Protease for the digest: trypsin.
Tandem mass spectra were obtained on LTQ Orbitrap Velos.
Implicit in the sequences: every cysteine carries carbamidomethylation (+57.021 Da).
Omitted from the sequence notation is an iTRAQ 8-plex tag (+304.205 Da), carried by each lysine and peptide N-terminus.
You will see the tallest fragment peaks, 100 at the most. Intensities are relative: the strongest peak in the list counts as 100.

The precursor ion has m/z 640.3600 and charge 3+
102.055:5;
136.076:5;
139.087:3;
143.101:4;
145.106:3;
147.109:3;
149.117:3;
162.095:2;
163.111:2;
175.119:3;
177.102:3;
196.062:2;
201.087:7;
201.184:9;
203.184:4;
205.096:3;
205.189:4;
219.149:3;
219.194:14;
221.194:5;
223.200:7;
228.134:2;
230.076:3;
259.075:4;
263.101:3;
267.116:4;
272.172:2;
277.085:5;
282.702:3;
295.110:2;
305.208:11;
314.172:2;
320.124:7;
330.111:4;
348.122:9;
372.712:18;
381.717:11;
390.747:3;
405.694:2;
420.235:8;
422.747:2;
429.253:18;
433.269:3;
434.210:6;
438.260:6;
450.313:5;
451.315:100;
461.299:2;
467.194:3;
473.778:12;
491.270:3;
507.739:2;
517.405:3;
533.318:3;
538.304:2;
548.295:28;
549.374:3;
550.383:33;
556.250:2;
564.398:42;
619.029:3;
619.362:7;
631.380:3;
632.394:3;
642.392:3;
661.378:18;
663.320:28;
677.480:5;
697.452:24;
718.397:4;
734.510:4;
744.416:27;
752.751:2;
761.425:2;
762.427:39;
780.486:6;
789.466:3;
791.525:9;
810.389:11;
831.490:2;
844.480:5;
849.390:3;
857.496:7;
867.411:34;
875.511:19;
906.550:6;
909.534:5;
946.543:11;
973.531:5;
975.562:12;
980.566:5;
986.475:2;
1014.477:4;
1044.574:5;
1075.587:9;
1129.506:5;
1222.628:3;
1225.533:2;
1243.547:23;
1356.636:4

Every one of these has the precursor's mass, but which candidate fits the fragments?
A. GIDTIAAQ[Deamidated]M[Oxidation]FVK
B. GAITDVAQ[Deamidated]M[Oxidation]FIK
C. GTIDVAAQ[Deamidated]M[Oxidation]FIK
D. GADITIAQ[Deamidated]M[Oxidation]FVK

D. Count of matched b and y ions: 11 for A, 5 for B, 3 for C and 15 for D.

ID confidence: 0.99
Peak assignments: 314.172 = internal IAQ[Deamidated]; 348.122 = internal AQ[Deamidated]M[Oxidation]; 390.747 = y4-CH4SO²⁺; 422.747 = y4²⁺; 433.269 = b2; 451.315 = y1; 548.295 = b3; 550.383 = y2; 619.029 = prec-CH4SO³⁺; 619.362 = prec-CH4SO³⁺ isotope; 661.378 = b4; 697.452 = y3; 744.416 = b5-H2O; 762.427 = b5; 780.486 = y4-CH4SO; 844.480 = y4; 857.496 = b6-H2O; 875.511 = b6; 909.534 = y5-CH4SO; 946.543 = b7; 973.531 = y5; 980.566 = y6-CH4SO; 1044.574 = y6; 1075.587 = b8; 1222.628 = b9